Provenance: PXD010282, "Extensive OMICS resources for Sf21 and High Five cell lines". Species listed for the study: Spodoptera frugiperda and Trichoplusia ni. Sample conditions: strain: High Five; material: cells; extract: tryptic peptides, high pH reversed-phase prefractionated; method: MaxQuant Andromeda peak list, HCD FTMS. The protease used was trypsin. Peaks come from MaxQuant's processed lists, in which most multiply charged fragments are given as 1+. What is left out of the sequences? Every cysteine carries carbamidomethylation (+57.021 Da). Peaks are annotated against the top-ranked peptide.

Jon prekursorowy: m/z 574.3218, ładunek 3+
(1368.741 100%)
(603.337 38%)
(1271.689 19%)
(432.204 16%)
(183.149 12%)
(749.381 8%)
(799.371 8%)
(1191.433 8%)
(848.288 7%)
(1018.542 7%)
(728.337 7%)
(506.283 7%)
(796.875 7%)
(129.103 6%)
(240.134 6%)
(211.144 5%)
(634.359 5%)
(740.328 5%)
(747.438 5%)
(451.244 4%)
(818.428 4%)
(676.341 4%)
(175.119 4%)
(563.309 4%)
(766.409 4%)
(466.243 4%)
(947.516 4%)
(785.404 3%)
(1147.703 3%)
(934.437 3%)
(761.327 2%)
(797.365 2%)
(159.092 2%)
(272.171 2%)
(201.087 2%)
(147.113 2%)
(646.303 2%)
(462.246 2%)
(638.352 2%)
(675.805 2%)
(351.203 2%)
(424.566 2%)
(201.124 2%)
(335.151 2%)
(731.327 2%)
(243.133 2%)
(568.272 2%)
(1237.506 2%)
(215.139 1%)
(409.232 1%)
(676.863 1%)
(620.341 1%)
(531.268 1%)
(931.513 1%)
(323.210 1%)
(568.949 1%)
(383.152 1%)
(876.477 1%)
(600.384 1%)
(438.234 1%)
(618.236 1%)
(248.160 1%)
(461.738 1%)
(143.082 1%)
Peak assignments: 175.119 = y1, 272.171 = y2, 409.232 = y3, 506.283 = y4, 603.337 = y5, 818.428 = y7, 931.513 = y8, 1018.542 = y9, 1271.689 = y12, 1368.741 = y13, 143.082 = b2, 240.134 = b3, 183.149 = internal PL-CO, 201.124 = internal SL, 211.144 = internal PL, 351.203 = internal PPGV, 438.234 = internal PPGVS
Likeliest peptide: AAPLPPGVSLSQPPHPR (0.99)
Modified residues: none | Elemental formula: C78H125N23O21 | Error: +0.9 ppm | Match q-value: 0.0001 | From protein: ArfGAP with SH3 domain, ANK repeat and PH domain-containing protein isoform X1 (LOC113496317, A0A7E5VSN5) | Protein's organism: Trichoplusia ni